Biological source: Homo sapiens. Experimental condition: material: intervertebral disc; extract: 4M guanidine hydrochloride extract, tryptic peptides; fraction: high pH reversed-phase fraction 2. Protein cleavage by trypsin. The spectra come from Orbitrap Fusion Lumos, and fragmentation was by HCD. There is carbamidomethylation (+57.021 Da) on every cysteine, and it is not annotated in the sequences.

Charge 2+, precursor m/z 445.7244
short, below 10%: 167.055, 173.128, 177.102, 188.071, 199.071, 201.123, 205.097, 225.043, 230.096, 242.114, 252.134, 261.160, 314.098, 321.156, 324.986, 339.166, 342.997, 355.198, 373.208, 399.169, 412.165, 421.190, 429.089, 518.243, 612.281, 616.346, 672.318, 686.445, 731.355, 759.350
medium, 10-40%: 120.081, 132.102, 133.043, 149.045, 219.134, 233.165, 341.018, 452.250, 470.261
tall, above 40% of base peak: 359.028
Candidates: {"FLCPPGSL": 0.98}
Modifications: only the fixed ones
Elemental formula: C41H63N9O11S
Mass error: -2.8 ppm
Explained intensity: 46%
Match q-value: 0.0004
Protein match: Cartilage intermediate layer protein 1 (CILP, O75339)
Residues: 137-144
Protein's organism: Homo sapiens
Neutral mass: 889.434 Da
Termini: one end was not made by the enzyme
Order taken from the database: F1-L2, P5-G6
Identified fragments:
m/z 233.165: a2
m/z 132.102: y1
m/z 120.081: Imm-F
m/z 470.261: y5
m/z 452.250: y5-H2O
m/z 133.043: Imm-C(cam)
m/z 219.134: y2
m/z 252.134: int(PPG)
m/z 339.166: int(PPGS)
m/z 421.190: b3
m/z 261.160: b2
m/z 373.208: y4
m/z 355.198: y4-H2O
m/z 201.123: y2-H2O
m/z 612.281: y6-H2O
m/z 672.318: b6
m/z 759.350: b7
m/z 518.243: b4
m/z 731.355: a7
m/z 242.114: int(PGS)
m/z 412.165: int(CPPG)